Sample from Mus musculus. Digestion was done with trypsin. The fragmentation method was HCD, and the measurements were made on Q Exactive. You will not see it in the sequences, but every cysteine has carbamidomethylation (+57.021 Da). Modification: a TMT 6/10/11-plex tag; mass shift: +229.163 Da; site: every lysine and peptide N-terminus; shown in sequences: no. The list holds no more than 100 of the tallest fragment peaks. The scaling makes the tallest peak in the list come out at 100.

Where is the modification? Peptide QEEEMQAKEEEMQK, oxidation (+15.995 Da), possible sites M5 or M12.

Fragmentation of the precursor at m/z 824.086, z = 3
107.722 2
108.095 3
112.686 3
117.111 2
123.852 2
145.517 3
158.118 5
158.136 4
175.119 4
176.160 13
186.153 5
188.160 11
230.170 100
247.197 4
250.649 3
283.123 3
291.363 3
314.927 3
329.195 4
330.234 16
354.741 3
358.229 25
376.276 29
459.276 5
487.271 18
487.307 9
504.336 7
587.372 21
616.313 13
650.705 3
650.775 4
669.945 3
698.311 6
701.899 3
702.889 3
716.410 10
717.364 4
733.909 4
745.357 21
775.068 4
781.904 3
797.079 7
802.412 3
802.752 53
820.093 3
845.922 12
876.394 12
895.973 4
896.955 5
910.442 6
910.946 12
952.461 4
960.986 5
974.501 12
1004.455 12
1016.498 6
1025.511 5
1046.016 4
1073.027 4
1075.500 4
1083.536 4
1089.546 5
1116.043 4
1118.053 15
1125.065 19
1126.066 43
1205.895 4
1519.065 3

It is on M12, making the peptide QEEEMQAKEEEM(ox)QK. Evidence: b10^2+ at 845.922, b5 at 876.394 and b6 at 1004.455. Fits M12. Does not fit M5.

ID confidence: very strong, 99%
Matched peaks: 376.276 [y1] | 504.336 [y2] | 358.229 [b1] | 487.271 [b2] | 616.313 [b3] | 745.357 [b4] | 876.394 [b5] | 1004.455 [b6] | 1075.500 [b7] | 845.922 [b10^2+] | 910.442 [b11^2+] | 487.307 [y2-NH3] | 587.372 [y3-CH4SO] | 716.410 [y4-CH4SO] | 974.501 [y6-CH4SO] | 330.234 [a1] | 459.276 [a2] | 717.364 [a4] | 802.752 [precursor-CH4SO^3+] | 230.170 [whole tag] | 910.946 [b11^2+ M+1]